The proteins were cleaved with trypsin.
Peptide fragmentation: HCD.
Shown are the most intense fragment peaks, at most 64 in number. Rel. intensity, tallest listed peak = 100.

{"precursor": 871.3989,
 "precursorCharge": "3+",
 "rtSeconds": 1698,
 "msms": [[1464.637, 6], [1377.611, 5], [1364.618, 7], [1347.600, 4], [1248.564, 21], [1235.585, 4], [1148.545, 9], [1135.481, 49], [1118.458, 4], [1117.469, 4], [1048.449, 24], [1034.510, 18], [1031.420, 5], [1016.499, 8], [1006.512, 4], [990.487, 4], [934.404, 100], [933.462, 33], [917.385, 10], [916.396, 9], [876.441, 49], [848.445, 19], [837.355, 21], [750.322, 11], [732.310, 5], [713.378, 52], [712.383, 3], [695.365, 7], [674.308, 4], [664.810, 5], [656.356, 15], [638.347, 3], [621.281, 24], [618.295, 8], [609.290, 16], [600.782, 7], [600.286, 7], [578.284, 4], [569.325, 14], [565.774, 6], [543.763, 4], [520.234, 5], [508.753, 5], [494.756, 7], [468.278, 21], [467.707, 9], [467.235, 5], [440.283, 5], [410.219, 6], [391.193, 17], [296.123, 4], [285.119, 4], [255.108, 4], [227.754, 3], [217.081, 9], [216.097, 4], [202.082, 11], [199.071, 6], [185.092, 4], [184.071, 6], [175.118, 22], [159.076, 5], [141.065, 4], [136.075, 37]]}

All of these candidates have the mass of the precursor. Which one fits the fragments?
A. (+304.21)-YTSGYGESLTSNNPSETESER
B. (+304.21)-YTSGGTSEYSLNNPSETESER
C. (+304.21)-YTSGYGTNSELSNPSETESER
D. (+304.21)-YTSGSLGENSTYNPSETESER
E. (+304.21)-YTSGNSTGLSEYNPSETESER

C, (+304.21)-YTSGYGTNSELSNPSETESER. How many b and y ions does each candidate match? 15 for A, 13 for B, 23 for C, 13 for D and 13 for E.

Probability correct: 99%
Peak annotations: 175.118 (y1); 391.193 (y3); 520.234 (y4); 621.281 (y5); 750.322 (y6); 837.355 (y7); 934.404 (y8); 467.707 (y8 2+); 1048.449 (y9); 1135.481 (y10); 1248.564 (y11); 1377.611 (y12); 1464.637 (y13); 468.278 (b1); 569.325 (b2); 656.356 (b3); 713.378 (b4); 876.441 (b5); 933.462 (b6); 1034.510 (b7); 1148.545 (b8); 1235.585 (b9); 1364.618 (b10); 732.310 (y6-H2O); 916.396 (y8-H2O); 917.385 (y8-NH3); 1031.420 (y9-NH3); 1117.469 (y10-H2O); 1118.458 (y10-NH3); 638.347 (b3-H2O); 695.365 (b4-H2O); 1016.499 (b7-H2O); 1347.600 (b10-NH3); 440.283 (a1); 848.445 (a5); 1006.512 (a7); 141.065 (GT-H2O internal); 159.076 (GT internal); 184.071 (NS-H2O internal); 185.092 (PS internal); 199.071 (SE-H2O internal); 202.082 (NS internal); 216.097 (TN internal); 217.081 (SE internal); 136.075 (imm. Y)